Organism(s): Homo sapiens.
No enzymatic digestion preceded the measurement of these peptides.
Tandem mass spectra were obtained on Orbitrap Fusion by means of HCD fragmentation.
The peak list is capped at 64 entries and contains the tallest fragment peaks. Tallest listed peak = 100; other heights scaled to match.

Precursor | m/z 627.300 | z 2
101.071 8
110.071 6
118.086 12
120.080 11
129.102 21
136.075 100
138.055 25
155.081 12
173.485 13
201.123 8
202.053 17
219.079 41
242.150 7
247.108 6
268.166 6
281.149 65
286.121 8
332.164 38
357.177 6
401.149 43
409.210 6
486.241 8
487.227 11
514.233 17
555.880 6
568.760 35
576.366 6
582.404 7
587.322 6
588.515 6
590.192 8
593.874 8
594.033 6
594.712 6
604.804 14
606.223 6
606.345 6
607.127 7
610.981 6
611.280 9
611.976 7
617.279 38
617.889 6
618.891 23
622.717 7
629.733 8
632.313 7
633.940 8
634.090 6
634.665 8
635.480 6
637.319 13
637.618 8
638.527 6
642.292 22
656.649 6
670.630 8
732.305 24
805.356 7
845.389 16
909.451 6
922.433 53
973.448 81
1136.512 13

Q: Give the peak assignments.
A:
118.09: y1
281.15: y2
409.21: y3
637.32: y5
922.43: y8
219.08: b2
332.16: b3
486.24: b5
617.28: b6
732.31: b7
845.39: b8
973.45: b9
1136.51: b10
155.08: b2-CH4SO
268.17: b3-CH4SO
909.45: b9-CH4SO
242.15: internal LQ
286.12: internal PGM
357.18: internal DLQ
401.15: internal PGMD
514.23: internal PGMDL
642.29: internal PGMDLQ
101.07: imm Q
136.08: imm Y

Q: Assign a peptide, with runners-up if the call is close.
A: AM(+15.99)LPGMDLQYV
Confidence: 99%

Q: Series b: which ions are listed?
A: b2, b3, b5, b6, b7, b8, b9 and b10.